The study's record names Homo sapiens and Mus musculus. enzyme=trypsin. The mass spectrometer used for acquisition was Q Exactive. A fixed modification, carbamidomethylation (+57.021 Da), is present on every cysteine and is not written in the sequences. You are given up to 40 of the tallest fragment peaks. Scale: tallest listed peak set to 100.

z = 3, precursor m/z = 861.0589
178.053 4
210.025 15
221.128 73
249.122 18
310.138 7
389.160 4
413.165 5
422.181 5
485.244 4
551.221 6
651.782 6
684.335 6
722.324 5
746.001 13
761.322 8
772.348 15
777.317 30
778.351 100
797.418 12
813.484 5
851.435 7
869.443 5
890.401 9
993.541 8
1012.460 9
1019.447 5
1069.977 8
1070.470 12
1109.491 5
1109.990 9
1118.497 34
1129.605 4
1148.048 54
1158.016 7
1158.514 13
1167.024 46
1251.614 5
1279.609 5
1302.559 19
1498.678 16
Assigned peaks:
422.181,y3 +CSR
551.221,y4 +E
777.317,y6 +PE
389.160,y6^2
890.401,y7 +L
1019.447,y8 +E
1302.559,y11 +PGE
651.782,y11^2
1498.678,y13 +PV
1069.977,y18^2
1118.497,y19^2 +P
746.001,y19^3
1167.024,y20^2 +P
778.351,y20^3
249.122,b2 +TF
1279.609,b11
1109.491,y19-H2O^2
1109.990,y19-NH3^2
1158.016,y20-H2O^2
1158.514,y20-NH3^2
221.128,a2
413.165,int. PGEE
1070.470,y18^2 13C
Proposed peptide: TFPPDLNFLPVPGEELPEECSR with a calcium ion in place of two protons (+37.947 Da) (unlocalised)
Probability: 40%
Competing matches: none of these (prob. 60%)
Observed mass: 2580.155 Da